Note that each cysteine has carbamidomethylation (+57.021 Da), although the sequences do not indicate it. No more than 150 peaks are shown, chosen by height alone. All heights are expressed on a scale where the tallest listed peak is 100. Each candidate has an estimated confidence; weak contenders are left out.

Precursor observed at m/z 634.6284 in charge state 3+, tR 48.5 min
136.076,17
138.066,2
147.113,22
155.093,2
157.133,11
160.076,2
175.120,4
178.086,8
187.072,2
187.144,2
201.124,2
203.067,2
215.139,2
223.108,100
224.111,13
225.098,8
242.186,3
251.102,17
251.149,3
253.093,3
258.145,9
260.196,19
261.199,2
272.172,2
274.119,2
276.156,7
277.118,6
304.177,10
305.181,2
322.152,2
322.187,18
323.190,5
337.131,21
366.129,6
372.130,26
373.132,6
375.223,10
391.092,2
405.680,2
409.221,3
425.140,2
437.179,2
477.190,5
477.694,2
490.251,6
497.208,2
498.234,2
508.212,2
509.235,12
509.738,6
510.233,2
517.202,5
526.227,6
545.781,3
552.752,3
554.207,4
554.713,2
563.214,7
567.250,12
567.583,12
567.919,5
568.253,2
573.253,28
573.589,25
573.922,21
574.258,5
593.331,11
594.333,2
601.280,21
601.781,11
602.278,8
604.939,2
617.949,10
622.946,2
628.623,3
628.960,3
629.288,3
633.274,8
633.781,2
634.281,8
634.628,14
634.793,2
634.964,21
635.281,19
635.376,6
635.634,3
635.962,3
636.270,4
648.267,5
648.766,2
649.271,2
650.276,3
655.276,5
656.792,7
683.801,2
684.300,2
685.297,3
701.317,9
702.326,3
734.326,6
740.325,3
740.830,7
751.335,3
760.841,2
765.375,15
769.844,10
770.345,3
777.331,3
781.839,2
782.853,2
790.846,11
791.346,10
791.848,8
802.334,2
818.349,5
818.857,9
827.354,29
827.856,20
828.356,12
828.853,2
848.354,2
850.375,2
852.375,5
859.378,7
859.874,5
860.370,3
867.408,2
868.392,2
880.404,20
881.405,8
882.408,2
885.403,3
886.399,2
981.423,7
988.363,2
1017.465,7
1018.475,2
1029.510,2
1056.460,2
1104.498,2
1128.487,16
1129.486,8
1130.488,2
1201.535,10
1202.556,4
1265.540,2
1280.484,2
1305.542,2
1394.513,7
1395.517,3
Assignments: y(1) +K = 147.113 | y(2) +E = 276.156 | y(5) +LGF = 593.331 | y(7) +GD = 765.375 | y(8) +D = 880.404 | y(9) +H = 1017.465 | y(9)^2+ = 509.235 | y(10) +S = 1104.498 | y(10)^2+ = 552.752 | y(11) +P = 1201.535 | y(11)^2+ = 601.280 | y(14)^2+ +SYE = 790.846 | y(15)^2+ +H = 859.378 | y(15)^3+ = 573.253 | b(3) +ALH = 322.187 | b(4) +S = 409.221 | b(6) +YE = 701.317 | b(8) +PS = 885.403 | b(12)^2+ = 655.276 | b(14)^2+ +LG = 740.325 | y(2)-H2O = 258.145 | y(12)-H2O^2+ = 656.792 | y(14)-H2O^2+ = 781.839 | y(15)-H2O^2+ = 850.375 | b(3)-H2O = 304.177 | b(8)-H2O = 867.408 | a(2) = 157.133 | precursor-H2O^3+ = 628.623 | precursor^3+ = 634.628 | int(PSH) = 322.152 | int(HDGD) = 425.140 | int(PSHD) = 437.179 | int(HSYE) = 517.202 | Imm-Y = 136.076 | b(3)-H2O 13C = 305.181 | b(3) 13C = 323.190 | y(9)^2+ 13C = 509.738 | y(15)^3+ 13C = 573.589 | y(15)^3+ 13C2 = 573.922 | y(15)^3+ 13C3 = 574.258 | y(5) 13C = 594.333 | y(11)^2+ 13C = 601.781 | y(11)^2+ 13C2 = 602.278 | precursor-H2O^3+ 13C = 628.960 | precursor^3+ 13C = 634.964 | b(6) 13C = 702.326 | y(14)^2+ 13C = 791.346 | y(14)^2+ 13C2 = 791.848 | y(15)^2+ 13C = 859.874 | y(15)^2+ 13C2 = 860.370 | y(8) 13C = 881.405 | y(8) 13C2 = 882.408 | b(8) 13C = 886.399 | y(9) 13C = 1018.475
Potential peptides:
1. ALHSYEPSHDGDLGFEK, 99%
Mods: none; Precursor mass error: +2.2 ppm; Explained intensity: 42%; Source protein: Tyrosine-protein kinase Lck (LCK, P06239); Order not shown by the fragments: A1-L2, Y5-E6, G11-D12, L13-G14

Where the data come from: The sample is from Homo sapiens. Experimental condition: material: peripheral blood mononuclear cell nuclear extract; treatment: none (nuclear proteome); extract: nuclear extract, FASP digest; method: label-free, SAX fractionation; fraction: SAX pH 4. Acquired with HCD fragmentation.